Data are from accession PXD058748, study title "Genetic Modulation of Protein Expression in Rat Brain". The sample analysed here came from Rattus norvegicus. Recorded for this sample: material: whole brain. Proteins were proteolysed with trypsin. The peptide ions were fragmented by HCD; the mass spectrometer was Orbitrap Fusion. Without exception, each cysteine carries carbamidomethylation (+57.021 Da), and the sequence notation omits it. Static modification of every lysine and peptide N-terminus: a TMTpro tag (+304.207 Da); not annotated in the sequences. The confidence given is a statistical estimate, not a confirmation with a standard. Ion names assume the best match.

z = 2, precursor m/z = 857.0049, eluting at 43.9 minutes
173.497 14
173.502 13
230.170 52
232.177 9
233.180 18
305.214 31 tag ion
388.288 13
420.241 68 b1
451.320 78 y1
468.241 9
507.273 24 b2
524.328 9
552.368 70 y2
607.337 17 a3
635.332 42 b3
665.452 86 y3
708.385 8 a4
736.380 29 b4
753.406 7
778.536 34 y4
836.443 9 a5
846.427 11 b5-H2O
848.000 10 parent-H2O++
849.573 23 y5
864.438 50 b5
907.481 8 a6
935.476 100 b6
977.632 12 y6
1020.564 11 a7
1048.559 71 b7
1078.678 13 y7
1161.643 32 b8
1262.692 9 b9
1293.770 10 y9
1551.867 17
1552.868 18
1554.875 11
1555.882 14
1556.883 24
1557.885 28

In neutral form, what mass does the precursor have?
That works out to 1711.995 Da: (m/z − 1.00728) × 2.

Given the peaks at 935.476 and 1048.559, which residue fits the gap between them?
They sit 113.083 apart, and that matches leucine or isoleucine (L/I) (residue mass 113.084).

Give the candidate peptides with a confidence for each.
DSQTQAILTK
Chance of being right: 99%

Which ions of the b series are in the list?
b1, b2, b3, b4, b5, b6, b7, b8 and b9.